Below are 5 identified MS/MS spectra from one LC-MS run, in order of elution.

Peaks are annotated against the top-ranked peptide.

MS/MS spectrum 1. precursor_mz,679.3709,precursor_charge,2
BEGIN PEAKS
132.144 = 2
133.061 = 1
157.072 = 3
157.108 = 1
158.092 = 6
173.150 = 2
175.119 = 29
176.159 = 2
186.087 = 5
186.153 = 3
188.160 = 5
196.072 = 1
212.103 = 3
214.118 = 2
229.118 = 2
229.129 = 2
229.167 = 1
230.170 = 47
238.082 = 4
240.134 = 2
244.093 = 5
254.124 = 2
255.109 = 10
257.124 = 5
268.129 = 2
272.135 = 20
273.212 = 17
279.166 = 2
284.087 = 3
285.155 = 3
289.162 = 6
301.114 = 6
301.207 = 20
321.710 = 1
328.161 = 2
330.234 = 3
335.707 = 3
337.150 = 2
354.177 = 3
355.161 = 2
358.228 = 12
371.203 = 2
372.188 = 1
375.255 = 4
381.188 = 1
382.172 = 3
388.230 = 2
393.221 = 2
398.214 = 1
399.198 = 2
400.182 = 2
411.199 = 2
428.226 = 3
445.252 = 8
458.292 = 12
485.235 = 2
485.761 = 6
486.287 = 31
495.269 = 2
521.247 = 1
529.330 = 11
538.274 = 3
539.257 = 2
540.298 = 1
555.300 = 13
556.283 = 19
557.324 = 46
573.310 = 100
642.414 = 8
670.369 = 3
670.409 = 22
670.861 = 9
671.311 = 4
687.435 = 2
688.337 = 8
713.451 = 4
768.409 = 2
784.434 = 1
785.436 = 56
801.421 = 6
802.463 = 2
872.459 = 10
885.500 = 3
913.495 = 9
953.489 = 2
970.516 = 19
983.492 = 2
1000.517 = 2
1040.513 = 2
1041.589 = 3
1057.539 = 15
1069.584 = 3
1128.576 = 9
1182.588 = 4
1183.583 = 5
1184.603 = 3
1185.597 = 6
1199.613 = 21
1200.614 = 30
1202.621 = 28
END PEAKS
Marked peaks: 157.108 = y1-H2O; 158.092 = y1-NH3; 175.119 = y1; 186.087 = internal GQ; 214.118 = internal VN; 229.118 = internal ID; 230.170 = whole tag; 244.093 = internal DQ; 257.124 = internal GQA; 272.135 = y2-NH3; 273.212 = a1; 285.155 = internal QGV; 289.162 = y2; 301.114 = internal DQG; 301.207 = b1; 330.234 = a2; 358.228 = b2; 371.203 = y3-NH3; 388.230 = y3; 399.198 = internal QGVN; 400.182 = internal DQGV; 428.226 = y4-NH3; 445.252 = y4; 458.292 = a3; 486.287 = b3; 529.330 = a4; 540.298 = b4-NH3; 556.283 = y5-NH3; 557.324 = b4; 573.310 = y5; 642.414 = a5; 670.369 = parent-H2O++; 670.409 = b5; 670.861 = parent-NH3++; 671.311 = y6-NH3; 688.337 = y6; 768.409 = b6-NH3; 785.436 = b6; 801.421 = y7; 872.459 = y8; 885.500 = a7; 913.495 = b7; 953.489 = b8-NH3; 970.516 = b8; 983.492 = y9-NH3; 1000.517 = y9; 1040.513 = y10-NH3; 1041.589 = a9; 1057.539 = y10; 1069.584 = b9
Top hit: [TMT6plex]-AGQAIDQGVNR, probability 99%
Mods: a TMT 6/10/11-plex tag on the N-terminus; Calculated mass: 1356.7313 Da; Explained intensity: 74%; Precursor neutral mass: 1356.727 Da; Order taken from the database: none

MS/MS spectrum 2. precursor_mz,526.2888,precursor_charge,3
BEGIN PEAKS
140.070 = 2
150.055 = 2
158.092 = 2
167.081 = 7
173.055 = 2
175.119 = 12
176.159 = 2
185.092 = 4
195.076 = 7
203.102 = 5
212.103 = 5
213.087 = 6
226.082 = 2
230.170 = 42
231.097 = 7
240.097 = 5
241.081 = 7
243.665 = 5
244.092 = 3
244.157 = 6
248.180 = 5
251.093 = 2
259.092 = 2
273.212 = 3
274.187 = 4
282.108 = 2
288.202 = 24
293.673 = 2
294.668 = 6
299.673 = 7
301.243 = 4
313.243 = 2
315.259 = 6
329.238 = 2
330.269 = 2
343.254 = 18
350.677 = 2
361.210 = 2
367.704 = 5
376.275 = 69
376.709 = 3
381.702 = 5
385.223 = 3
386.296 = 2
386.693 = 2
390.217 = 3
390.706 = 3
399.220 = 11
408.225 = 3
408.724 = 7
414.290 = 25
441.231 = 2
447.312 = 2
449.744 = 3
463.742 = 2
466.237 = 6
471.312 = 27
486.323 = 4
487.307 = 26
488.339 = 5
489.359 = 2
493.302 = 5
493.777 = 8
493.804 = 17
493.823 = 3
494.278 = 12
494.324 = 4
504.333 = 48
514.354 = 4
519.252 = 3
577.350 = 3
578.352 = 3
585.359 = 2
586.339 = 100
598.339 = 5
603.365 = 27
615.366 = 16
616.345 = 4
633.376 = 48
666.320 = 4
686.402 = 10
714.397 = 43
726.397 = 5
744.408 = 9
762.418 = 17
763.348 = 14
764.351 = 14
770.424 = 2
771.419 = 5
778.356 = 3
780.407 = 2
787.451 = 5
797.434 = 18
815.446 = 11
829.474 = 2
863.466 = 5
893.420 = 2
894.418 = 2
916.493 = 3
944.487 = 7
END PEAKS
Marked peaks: 173.055 = internal GD; 203.102 = internal TE-CO; 213.087 = internal TE-H2O; 230.170 = whole tag; 231.097 = internal TE; 241.081 = internal EE-H2O; 244.092 = internal DQ; 244.157 = y2-NH3++; 259.092 = internal EE; 315.259 = a1; 343.254 = b1; 376.275 = y1; 386.296 = a2; 414.290 = b2; 471.312 = b3; 486.323 = y2-H2O; 487.307 = y2-NH3; 504.333 = y2; 586.339 = b4; 615.366 = y3-H2O; 616.345 = y3-NH3; 633.376 = y3; 686.402 = a5; 714.397 = b5; 744.408 = y4-H2O; 762.418 = y4; 787.451 = a6; 797.434 = b6-H2O; 815.446 = b6; 863.466 = y5; 916.493 = a7; 944.487 = b7
Top hit: [TMT6plex]-LAGDQTEEQK[TMT6plex], probability 99%
Mods: a TMT 6/10/11-plex tag on the N-terminus and a TMT 6/10/11-plex tag on K10; Calculated mass: 1575.8510 Da; Explained intensity: 64%; Precursor neutral mass: 1575.845 Da; Order taken from the database: none

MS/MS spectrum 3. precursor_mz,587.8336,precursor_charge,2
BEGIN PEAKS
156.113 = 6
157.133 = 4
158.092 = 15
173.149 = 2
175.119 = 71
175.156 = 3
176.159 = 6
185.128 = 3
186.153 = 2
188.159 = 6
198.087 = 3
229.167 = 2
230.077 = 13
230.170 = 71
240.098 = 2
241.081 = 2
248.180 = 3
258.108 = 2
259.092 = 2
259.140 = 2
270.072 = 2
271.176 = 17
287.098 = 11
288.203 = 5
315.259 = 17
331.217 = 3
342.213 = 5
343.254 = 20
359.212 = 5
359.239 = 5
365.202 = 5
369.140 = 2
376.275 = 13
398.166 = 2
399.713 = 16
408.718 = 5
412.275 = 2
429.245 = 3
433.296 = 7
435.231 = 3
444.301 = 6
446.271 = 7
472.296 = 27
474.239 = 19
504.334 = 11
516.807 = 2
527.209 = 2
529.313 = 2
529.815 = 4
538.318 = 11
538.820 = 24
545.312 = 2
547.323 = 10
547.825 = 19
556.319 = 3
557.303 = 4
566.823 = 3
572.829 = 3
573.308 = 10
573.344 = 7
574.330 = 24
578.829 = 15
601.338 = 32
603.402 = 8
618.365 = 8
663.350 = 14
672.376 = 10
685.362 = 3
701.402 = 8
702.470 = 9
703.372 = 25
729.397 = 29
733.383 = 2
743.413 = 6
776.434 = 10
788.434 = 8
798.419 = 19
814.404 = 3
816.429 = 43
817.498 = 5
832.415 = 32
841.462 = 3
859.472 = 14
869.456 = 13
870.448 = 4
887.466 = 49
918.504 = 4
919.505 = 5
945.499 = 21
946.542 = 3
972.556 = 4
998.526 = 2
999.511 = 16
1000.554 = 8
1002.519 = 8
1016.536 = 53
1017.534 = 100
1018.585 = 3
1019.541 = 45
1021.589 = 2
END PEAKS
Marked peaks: 157.133 = internal AL-CO; 158.092 = y1-NH3; 175.119 = y1; 185.128 = internal AL; 230.170 = whole tag; 240.098 = internal EQ-H2O; 241.081 = internal EE-H2O; 258.108 = internal EQ; 259.092 = internal EE; 271.176 = y2-NH3; 288.203 = y2; 315.259 = a1; 342.213 = y3-NH3; 343.254 = b1; 359.239 = y3; 429.245 = y4-NH3; 444.301 = a2; 446.271 = y4; 472.296 = b2; 556.319 = y5-H2O; 557.303 = y5-NH3; 573.344 = a3; 574.330 = y5; 578.829 = parent-H2O++; 601.338 = b3; 685.362 = y6-H2O; 701.402 = a4; 703.372 = y6; 729.397 = b4; 788.434 = a5; 798.419 = b5-H2O; 814.404 = y7-H2O; 816.429 = b5; 832.415 = y7; 859.472 = a6; 869.456 = b6-H2O; 887.466 = b6; 972.556 = a7; 1000.554 = b7
Top hit: [TMT6plex]-LEEQSALR, probability 99%
Mods: a TMT 6/10/11-plex tag on the N-terminus; Calculated mass: 1173.6556 Da; Explained intensity: 51%; Precursor neutral mass: 1173.653 Da; Order taken from the database: none
Another precursor seems to contribute: [TMT6plex]-EDVVAGK[TMT6plex] (2+), giving 376.275 = y1; 433.296 = y2; 474.239 = b2; 504.334 = y3; 573.308 = b3; 603.402 = y4; 672.376 = b4; 702.470 = y5; 743.413 = b5; 817.498 = y6

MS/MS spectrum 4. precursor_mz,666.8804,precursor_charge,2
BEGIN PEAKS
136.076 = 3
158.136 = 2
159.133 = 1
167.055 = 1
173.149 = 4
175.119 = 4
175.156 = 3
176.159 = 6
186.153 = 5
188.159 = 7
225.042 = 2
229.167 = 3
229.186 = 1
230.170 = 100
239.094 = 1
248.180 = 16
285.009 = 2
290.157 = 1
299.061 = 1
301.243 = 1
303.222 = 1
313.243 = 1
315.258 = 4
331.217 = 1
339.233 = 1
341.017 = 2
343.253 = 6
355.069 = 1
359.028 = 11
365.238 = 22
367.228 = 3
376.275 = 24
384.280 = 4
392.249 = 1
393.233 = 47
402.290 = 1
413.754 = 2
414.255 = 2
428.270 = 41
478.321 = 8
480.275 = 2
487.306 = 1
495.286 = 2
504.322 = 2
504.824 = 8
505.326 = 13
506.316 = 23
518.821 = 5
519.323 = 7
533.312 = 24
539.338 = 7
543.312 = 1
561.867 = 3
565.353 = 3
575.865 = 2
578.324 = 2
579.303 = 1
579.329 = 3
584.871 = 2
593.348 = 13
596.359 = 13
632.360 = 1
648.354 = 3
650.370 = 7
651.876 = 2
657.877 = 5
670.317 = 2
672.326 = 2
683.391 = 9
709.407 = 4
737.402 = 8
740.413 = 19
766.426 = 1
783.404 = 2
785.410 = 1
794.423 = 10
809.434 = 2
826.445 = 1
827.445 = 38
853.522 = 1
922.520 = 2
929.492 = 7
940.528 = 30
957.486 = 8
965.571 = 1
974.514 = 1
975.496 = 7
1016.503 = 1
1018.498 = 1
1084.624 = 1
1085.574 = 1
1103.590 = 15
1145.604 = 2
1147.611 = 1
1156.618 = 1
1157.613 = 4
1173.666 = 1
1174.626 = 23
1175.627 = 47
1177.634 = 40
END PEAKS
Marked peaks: 136.076 = Imm-Y; 230.170 = whole tag; 365.238 = a1; 376.275 = y1; 393.233 = b1; 478.321 = a2; 506.316 = b2; 539.338 = y2; 565.353 = a3; 579.329 = y3-NH3; 593.348 = b3; 596.359 = y3; 632.360 = b4-H2O; 650.370 = b4; 657.877 = parent-H2O++; 683.391 = y4; 709.407 = a5; 737.402 = b5; 740.413 = y5; 766.426 = a6; 794.423 = b6; 809.434 = y6-H2O; 827.445 = y6; 922.520 = y7-H2O; 929.492 = a7; 940.528 = y7; 957.486 = b7
Top hit: [TMT6plex]-YLSGSGYK[TMT6plex], probability 99%
Mods: a TMT 6/10/11-plex tag on the N-terminus and a TMT 6/10/11-plex tag on K8; Calculated mass: 1331.7491 Da; Explained intensity: 52%; Precursor neutral mass: 1331.746 Da; Order taken from the database: none

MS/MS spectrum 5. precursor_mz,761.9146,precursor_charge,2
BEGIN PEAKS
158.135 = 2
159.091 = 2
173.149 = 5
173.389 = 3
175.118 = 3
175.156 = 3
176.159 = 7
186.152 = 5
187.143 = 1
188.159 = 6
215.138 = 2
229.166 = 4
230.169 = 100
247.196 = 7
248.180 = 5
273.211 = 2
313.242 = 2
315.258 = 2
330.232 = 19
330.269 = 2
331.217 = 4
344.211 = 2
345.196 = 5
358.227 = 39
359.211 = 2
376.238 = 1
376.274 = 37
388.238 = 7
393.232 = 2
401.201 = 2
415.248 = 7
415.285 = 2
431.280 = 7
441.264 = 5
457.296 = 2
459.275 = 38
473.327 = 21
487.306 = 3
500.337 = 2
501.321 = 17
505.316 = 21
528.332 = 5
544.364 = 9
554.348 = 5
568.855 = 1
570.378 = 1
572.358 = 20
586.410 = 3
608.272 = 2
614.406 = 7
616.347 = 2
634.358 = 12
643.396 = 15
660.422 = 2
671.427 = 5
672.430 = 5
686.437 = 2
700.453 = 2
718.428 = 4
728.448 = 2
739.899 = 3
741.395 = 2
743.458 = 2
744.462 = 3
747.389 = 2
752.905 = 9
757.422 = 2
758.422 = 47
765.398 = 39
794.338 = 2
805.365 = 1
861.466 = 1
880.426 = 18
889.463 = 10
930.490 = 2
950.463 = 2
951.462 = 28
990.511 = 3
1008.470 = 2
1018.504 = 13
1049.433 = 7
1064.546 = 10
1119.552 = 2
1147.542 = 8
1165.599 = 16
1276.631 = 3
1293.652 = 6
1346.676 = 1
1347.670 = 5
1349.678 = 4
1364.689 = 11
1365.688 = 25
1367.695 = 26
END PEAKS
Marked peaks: 187.143 = internal TI-CO; 215.138 = internal TI; 230.169 = whole tag; 330.232 = a1; 358.227 = b1; 376.274 = y1; 401.201 = internal TIAD; 431.280 = a2; 441.264 = b2-H2O; 459.275 = b2; 487.306 = y2-H2O; 505.316 = y2; 544.364 = a3; 554.348 = b3-H2O; 572.358 = b3; 616.347 = y3-H2O; 634.358 = y3; 643.396 = b4; 741.395 = b5-NH3; 747.389 = y4-H2O; 752.905 = parent-H2O++; 758.422 = b5; 765.398 = y4; 861.466 = a6; 880.426 = y5; 889.463 = b6; 951.462 = y6; 990.511 = a7; 1018.504 = b7; 1064.546 = y7; 1119.552 = a8; 1147.542 = b8; 1165.599 = y8
Top hit: [TMT6plex]-QTIADMEEK[TMT6plex], probability 99%
Mods: a TMT 6/10/11-plex tag on the N-terminus and a TMT 6/10/11-plex tag on K9; Calculated mass: 1521.8114 Da; Explained intensity: 66%; Precursor neutral mass: 1521.815 Da; Order taken from the database: none

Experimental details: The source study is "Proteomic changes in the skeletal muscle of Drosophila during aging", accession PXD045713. The sample was taken from Drosophila melanogaster. Experimental condition: run type: fraction series; strain: w1118; material: thorax (skeletal muscle), male; mixed conditions: age 1 week and 8 weeks; fraction: 5. Digestion protease: trypsin. Data were collected with HCD fragmentation on Orbitrap Fusion.